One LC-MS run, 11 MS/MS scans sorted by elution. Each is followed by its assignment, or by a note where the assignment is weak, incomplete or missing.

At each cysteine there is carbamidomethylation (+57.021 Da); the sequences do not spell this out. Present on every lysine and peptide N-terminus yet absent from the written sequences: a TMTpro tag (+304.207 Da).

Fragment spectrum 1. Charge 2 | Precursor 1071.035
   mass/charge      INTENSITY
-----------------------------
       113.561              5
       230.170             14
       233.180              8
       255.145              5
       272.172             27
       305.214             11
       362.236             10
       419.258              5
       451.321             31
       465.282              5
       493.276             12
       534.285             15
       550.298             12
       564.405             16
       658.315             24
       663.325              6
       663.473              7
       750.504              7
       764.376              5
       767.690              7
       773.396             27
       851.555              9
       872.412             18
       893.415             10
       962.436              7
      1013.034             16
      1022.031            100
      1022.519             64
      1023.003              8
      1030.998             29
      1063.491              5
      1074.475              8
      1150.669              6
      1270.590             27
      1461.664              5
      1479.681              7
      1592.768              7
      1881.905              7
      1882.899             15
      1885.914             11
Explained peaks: y1 451.321 | y2 564.405 | y3 663.473 | y4 750.504 | y5 851.555 | b1 419.258 | b2 534.285 | b3 663.325 | b4 764.376 | b5 893.415 | y8-H3PO4 1150.669 | b6-H3PO4 962.436 | b7-H3PO4 1063.491 | b11-H3PO4 1479.681 | b12-H3PO4 1592.768 | cleaved tag 305.214
Peptide: NDETES[Phospho]TETSVLK
Confidence: moderate
Other possibilities: NDETEST[Phospho]ETSVLK [very low]
Localization is not certain.
Species: Mus musculus
Precursor neutral mass: 2140.055 Da

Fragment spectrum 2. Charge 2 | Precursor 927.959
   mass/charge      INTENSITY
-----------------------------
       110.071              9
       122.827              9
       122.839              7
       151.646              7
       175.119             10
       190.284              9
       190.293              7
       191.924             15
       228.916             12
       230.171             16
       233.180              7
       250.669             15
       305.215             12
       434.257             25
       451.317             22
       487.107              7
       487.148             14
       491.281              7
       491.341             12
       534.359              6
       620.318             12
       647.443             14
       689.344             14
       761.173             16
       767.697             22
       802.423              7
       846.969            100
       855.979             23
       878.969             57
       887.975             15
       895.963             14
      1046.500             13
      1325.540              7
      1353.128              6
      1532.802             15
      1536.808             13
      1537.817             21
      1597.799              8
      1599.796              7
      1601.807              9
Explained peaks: y1 451.317 | b1 434.257 | b2 491.281 | b3 620.318 | y2-CH4SO 534.359 | y3-CH4SO 647.443 | b4-H3PO4 689.344 | b5-H3PO4 802.423 | b7-H3PO4 1046.500 | precursor-H3PO4^2 878.969 | precursor-CH4SO^2 895.963 | cleaved tag 305.215
Peptide: EGES[Phospho]LEDLM[Oxidation]K
Confidence: high
Calculated monoisotopic mass: 1853.8979 Da
Species: Mus musculus
Precursor neutral mass: 1853.903 Da

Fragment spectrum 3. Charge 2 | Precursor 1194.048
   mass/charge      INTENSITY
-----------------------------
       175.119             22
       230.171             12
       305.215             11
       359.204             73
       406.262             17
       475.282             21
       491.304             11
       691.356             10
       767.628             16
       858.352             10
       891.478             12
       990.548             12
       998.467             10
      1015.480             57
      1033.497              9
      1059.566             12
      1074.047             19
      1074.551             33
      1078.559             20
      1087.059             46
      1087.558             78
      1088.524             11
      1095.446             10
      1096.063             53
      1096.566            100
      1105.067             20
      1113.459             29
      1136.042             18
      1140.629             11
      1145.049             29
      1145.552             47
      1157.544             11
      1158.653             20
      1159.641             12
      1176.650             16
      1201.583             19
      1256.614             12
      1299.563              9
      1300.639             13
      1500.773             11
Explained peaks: y1 175.119 | y3 359.204 | y11 1113.459 | y13 1299.563 | b1 406.262 | b7 1088.524 | y11-H3PO4 1015.480 | y11-H2O 1095.446 | y13-H3PO4 1201.583 | y14-H3PO4 1300.639 | y16-H3PO4 1500.773 | b2-H3PO4 475.282 | b4-H3PO4 691.356 | b6-H3PO4 891.478 | b7-H3PO4 990.548 | b8-H2O 1157.544 | b9-H3PO4 1176.650 | b9-H2O 1256.614 | precursor-H3PO4^2 1145.049 | cleaved tag 305.215 | precursor-H3PO4^2 isotope 1145.552
Peptide: TS[Phospho]SESIVSVPASSTSGS[Phospho]PSR
Confidence: very low
Other possibilities: TS[Phospho]SESIVSVPAS[Phospho]STSGSPSR [very low]; TSS[Phospho]ESIVSVPASSTSGS[Phospho]PSR [very low]; TSS[Phospho]ESIVSVPAS[Phospho]STSGSPSR [very low]
Localization is not certain.
Precursor neutral mass: 2386.081 Da

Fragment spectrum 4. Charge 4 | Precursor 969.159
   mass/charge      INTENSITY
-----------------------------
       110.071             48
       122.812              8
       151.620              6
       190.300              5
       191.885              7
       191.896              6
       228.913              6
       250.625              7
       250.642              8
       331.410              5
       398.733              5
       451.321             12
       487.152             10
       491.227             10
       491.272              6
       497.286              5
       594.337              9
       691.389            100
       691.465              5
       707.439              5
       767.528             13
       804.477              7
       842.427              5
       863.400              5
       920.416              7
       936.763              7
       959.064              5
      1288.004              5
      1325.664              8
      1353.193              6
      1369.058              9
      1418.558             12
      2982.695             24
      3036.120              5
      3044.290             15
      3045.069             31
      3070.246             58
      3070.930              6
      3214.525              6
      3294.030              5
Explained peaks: y4 497.286 | y5 594.337 | y6 691.389 | y7 804.477 | Imm-H 110.071
Peptide: GTCS[Phospho]DQEYDRYS[Phospho]LEDEEEFDHLPPPQPR
Confidence: very low
Other possibilities: GT[Phospho]CS[Phospho]DQEYDRYSLEDEEEFDHLPPPQPR [very low]; GT[Phospho]CSDQEYDRYS[Phospho]LEDEEEFDHLPPPQPR [very low]; GTCS[Phospho]DQEY[Phospho]DRYSLEDEEEFDHLPPPQPR [very low]
Localization is not certain.
Precursor neutral mass: 3872.607 Da

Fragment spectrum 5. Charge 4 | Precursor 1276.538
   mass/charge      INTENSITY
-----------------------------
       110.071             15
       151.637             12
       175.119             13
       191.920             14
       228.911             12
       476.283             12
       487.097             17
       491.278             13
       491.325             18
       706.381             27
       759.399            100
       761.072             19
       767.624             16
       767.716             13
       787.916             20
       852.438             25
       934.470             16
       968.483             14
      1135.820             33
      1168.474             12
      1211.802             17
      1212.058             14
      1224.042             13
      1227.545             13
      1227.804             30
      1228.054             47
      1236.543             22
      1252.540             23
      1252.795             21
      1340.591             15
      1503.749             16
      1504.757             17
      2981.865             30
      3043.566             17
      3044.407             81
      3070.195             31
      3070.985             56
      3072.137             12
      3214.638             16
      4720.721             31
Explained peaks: y1 175.119 | y4 476.283 | y7 759.399 | y14 1503.749 | y28 3070.195 | b2 491.278 | b7^2 706.381 | b8^2 787.916 | b9^2 852.438 | b17^2 1340.591 | b11-H3PO4^2 968.483 | Imm-H 110.071 | y14 isotope 1504.757
Peptide: GEKEETEYEYS[Phospho]GSEEEDDS[Phospho]HGEEGEPSSIM[Oxidation]NVPGESTLR
Confidence: very low
Other possibilities: GEKEETEYEYS[Phospho]GS[Phospho]EEEDDSHGEEGEPSSIM[Oxidation]NVPGESTLR [very low]; GEKEETEYEYSGS[Phospho]EEEDDS[Phospho]HGEEGEPSSIM[Oxidation]NVPGESTLR [very low]; GEKEETEYEY[Phospho]SGSEEEDDS[Phospho]HGEEGEPSSIM[Oxidation]NVPGESTLR [very low]
Localization is not certain.
Precursor neutral mass: 5102.123 Da

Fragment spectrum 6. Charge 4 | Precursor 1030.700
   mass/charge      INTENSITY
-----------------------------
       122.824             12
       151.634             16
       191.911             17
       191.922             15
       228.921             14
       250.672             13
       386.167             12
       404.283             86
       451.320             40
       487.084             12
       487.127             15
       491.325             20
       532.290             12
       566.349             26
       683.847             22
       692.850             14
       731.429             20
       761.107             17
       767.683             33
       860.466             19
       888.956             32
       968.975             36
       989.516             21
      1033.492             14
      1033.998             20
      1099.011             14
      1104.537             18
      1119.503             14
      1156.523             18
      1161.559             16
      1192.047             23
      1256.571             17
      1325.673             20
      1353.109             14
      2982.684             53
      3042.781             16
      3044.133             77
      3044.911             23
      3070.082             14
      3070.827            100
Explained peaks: y1 451.320 | y2 566.349 | y13^2 888.956 | y14^2 968.975 | y15^2 1033.492 | y16^2 1099.011 | y17^2 1156.523 | y18^2 1192.047 | y19^2 1256.571 | b1 404.283 | b4 731.429 | b5 860.466 | b6 989.516 | b7 1104.537 | b8 1161.559 | y15^2 isotope 1033.998
Peptide: VPTEEEDGS[Phospho]S[Phospho]LEADMECPNQRPTESSDVDK
Confidence: very high
Calculated monoisotopic mass: 4118.7508 Da
Species: Mus musculus
Precursor neutral mass: 4118.771 Da

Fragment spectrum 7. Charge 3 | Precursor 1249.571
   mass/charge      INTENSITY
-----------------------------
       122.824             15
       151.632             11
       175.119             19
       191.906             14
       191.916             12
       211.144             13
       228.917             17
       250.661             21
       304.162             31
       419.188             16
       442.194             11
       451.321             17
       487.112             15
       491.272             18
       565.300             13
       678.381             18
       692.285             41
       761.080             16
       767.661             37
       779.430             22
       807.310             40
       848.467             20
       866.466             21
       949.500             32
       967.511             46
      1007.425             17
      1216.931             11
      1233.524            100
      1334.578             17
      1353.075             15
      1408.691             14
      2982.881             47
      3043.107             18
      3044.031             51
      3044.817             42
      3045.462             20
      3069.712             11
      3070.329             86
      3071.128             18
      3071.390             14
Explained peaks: y1 175.119 | y2 304.162 | y3 419.188 | y6 692.285 | b2 565.300 | b3 678.381 | b4 779.430 | b5 866.466 | b6 967.511 | b10 1408.691 | b6-H2O 949.500 | int PSQE 442.194
Peptide: MELTSTPSQESAGGDLQSPLTPES[Phospho]INGTDDER
Confidence: very low
Other possibilities: MELTSTPSQESAGGDLQS[Phospho]PLTPESINGTDDER [very low]; MELTSTPSQESAGGDLQSPLT[Phospho]PESINGTDDER [very low]; MELTSTPSQES[Phospho]AGGDLQSPLTPESINGTDDER [very low]
Localization is not certain.
Species: Mus musculus
Precursor neutral mass: 3745.691 Da

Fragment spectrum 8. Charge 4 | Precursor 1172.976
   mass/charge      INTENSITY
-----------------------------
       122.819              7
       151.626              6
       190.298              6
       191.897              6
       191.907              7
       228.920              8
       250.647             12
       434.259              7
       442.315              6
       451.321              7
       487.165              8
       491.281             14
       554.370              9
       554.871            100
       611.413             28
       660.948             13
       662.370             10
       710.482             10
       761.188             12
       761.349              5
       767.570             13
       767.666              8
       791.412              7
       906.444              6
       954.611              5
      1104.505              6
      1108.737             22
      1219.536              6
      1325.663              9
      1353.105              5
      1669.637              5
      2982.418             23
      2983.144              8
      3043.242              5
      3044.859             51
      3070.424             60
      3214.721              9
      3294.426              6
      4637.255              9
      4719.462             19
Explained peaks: no ion series assigned
Peptide: unassigned
Precursor neutral mass: 4687.875 Da

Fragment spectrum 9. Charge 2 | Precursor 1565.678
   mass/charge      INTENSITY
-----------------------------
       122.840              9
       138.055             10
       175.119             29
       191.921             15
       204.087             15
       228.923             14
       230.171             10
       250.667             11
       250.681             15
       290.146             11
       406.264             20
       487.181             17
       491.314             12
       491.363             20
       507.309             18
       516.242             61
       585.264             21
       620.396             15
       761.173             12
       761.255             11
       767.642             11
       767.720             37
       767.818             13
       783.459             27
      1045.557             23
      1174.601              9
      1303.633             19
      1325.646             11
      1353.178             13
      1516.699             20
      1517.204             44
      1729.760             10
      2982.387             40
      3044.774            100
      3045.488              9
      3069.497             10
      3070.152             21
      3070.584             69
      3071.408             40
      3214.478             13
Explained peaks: y1 175.119 | y2 290.146 | y4 516.242 | b1 406.264 | b2 507.309 | b3 620.396 | b4 783.459 | b6 1045.557 | b7 1174.601 | b8 1303.633 | y5-H3PO4 585.264 | y15-H3PO4 1729.760 | precursor-H3PO4^2 1516.699 | precursor-H3PO4^2 isotope 1517.204
Peptide: TTLYFDEEPELEMESLTDS[Phospho]PEDR
Confidence: very high
Calculated monoisotopic mass: 3129.3586 Da
Species: Mus musculus
Precursor neutral mass: 3129.341 Da

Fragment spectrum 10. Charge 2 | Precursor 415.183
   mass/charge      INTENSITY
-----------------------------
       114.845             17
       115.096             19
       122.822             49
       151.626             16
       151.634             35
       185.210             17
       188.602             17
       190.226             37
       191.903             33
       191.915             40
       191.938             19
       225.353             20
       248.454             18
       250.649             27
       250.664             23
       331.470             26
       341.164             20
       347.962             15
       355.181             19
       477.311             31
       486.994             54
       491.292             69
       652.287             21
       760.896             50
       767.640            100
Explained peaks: no ion series assigned
Peptide: no peptide assigned
Precursor neutral mass: 828.351 Da

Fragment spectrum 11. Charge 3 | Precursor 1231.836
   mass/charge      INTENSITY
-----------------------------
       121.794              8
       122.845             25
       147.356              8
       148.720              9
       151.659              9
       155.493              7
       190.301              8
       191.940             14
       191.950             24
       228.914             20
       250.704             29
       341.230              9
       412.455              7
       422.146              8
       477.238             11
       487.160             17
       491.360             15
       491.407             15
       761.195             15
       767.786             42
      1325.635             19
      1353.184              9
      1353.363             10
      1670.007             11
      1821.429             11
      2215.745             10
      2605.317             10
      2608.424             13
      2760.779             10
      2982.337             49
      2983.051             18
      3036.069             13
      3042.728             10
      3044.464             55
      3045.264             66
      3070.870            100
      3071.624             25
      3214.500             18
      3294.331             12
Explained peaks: no ion series assigned
Peptide: not identified
Precursor neutral mass: 3692.486 Da

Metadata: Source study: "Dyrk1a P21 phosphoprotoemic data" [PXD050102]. The sample was sourced from Mus musculus. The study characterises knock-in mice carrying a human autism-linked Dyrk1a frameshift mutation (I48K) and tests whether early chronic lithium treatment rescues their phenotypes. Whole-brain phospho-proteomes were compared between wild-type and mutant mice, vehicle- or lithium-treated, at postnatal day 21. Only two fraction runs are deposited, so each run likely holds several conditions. Sample conditions: material: whole brain; time: postnatal day 21; extract: phosphopeptide immunoaffinity enrichment. The peptides come from proteins digested with trypsin. The instrument in this experiment was Orbitrap Fusion; ions were fragmented by HCD.